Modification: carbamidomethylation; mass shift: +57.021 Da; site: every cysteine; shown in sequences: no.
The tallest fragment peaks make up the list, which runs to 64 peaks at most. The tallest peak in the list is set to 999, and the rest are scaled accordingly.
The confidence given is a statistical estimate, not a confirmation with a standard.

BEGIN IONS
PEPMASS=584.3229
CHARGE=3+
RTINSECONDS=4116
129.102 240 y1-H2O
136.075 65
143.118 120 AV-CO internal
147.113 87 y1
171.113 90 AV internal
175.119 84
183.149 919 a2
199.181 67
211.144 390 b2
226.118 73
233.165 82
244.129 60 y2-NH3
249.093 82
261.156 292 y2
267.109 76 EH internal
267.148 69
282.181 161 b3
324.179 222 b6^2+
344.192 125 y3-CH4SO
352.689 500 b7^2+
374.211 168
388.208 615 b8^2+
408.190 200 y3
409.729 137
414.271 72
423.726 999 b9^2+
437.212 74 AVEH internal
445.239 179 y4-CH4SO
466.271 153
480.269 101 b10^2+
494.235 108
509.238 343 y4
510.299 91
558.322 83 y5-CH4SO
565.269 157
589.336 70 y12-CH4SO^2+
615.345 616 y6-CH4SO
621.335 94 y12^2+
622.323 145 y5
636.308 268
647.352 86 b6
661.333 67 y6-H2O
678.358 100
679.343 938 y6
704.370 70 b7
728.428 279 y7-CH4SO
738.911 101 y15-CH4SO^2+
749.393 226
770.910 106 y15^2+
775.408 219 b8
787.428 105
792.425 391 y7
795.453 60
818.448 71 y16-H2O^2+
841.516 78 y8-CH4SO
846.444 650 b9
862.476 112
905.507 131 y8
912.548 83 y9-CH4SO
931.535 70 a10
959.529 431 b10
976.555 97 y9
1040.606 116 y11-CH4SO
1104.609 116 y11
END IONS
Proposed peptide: PLAVEHGAALIGLTM(+15.99)NK
Estimated probability: 99%
Modified residues: oxidation on M15
Error: +1.2 ppm
Measured neutral mass: 1749.947 Da
Cleavage: one end was not made by the enzyme
Stretches of unproven order: P1-L2, V4-E5

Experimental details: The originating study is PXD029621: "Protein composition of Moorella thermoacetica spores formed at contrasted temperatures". The sample analysed here came from Moorella thermoacetica ATCC 39073. The sample: strain: ATCC 39073; material: spores; treatment: sporulation at 55 °C; medium: meat liver agar; extract: total spore protein extract. The enzyme used for digestion was trypsin. Instrument: Exactive Plus; fragmentation: HCD.